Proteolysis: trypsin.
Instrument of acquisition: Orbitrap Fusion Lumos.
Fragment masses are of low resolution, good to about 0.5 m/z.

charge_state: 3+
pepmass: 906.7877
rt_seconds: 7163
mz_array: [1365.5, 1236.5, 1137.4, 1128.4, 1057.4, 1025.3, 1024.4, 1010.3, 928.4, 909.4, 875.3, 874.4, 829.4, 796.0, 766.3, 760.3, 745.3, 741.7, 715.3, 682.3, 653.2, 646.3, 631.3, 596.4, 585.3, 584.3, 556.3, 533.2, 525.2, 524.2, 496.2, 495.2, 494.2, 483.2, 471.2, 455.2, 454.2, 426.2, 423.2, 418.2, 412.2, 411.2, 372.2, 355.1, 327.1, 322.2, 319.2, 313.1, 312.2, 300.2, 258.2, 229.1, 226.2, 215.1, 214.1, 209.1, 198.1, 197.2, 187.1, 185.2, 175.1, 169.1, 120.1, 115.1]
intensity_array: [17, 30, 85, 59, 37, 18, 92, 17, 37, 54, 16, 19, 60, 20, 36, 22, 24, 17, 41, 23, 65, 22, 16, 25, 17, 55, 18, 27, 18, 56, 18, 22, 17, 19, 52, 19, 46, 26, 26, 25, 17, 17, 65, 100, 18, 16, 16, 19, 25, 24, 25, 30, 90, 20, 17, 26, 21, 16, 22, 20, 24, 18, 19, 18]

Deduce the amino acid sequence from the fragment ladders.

Precursor: m/z 906.7877; charge: 3+; neutral mass: 2717.341 Da.

The y-ion series, read from the C-terminus, with a start of 19.018 (water plus a proton):
y1 175.1: +156.1 = R
y2 322.2: +147.1 = F
y3 423.2: +101.0 = T
y4 524.2: +101.0 = T
y5 653.2: +129.0 = E
y6 766.3: +113.1 = L/I
y 909.4: +143.1 = a gap that this step does not resolve
y 1024.4: +115.0 = D
y 1137.4: +113.0 = L/I
y 1236.5: +99.1 = V
y 1365.5: +129.0 = E
How far from the last y ion to MH+? 1352.8 = a gap that this step does not resolve

b ladder, read from the N-terminal end, beginning with a proton (1.007):
b2 209.1: +208.1 = a gap consistent with A + H
b3 372.2: +163.1 = Y
b4 471.2: +99.0 = V
b5 584.3: +113.1 = L/I
b6 715.3: +131.0 = M
b7 829.4: +114.1 = N
b8 928.4: +99.0 = V
b9 1057.4: +129.0 = E
b10 1128.4: +71.0 = A

Given the precursor mass, the b ion at 1128.4 and the y ion at 1365.5 break bonds that are 225.5 apart: a gap consistent with K/Q + P

Result: [208.1 Da]YVLMNVEA[225.5 Da]EVLD[143.1 Da]LETTFR, incomplete where a mass is shown. Any L could be I.

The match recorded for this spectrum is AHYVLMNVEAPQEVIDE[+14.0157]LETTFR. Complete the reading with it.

AH accounts for the 208.1 gap (calc. 208.096).
PQ accounts for the 225.5 gap (calc. 225.111).
E[+14.0157] accounts for the 143.1 gap (calc. 143.058).
Peptide mass: 2717.337 Da (calculated).

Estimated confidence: 0.90
Peak identities: imm(F) at 120.1, y1+ at 175.1, b2+ at 209.1, y2+ at 322.2, y5++ at 327.1, b3+ at 372.2, y3+ at 423.2, b4+ at 471.2, y4+ at 524.2, y4+ isotope at 525.2, a5+ at 556.3, b5+ at 584.3, b5+ isotope at 585.3, y5+ at 653.2, b6+ at 715.3, b13++ at 741.7, y6+ at 766.3, y13++ at 796.0, b7+ at 829.4, y7+ at 909.4, b8+ at 928.4, y8+ at 1024.4, y8+ isotope at 1025.3, b9+ at 1057.4, b10+ at 1128.4, y9+ at 1137.4, y10+ at 1236.5, y11+ at 1365.5